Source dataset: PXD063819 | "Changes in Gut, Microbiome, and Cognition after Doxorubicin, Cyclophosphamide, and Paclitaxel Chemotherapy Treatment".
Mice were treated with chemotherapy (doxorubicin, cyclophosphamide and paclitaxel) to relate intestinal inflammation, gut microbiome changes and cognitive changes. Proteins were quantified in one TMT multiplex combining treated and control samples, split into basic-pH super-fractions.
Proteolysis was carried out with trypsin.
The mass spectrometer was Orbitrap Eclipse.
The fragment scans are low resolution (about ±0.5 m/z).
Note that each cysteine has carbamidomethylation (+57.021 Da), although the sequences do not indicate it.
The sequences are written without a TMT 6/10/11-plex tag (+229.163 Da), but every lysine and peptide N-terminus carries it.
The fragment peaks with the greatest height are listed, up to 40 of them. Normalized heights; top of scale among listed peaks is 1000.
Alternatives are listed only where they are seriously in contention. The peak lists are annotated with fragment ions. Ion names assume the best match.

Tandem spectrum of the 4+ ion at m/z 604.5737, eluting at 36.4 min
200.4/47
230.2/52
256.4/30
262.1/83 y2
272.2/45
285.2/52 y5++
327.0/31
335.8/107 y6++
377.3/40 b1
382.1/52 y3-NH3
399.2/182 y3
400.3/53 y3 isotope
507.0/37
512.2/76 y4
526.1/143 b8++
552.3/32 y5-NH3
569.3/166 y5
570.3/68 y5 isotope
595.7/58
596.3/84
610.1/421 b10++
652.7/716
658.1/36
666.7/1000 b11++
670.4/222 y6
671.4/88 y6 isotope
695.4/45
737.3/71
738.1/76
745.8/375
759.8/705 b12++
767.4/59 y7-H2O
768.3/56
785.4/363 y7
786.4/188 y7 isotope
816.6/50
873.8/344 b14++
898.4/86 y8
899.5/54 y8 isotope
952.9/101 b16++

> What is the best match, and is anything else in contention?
{"FSTGGTNRPAIWIDTGIHSR": "confident"}

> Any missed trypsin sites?
Zero missed sites.

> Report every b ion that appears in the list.
b1, b8, b10, b11, b12, b14 and b16.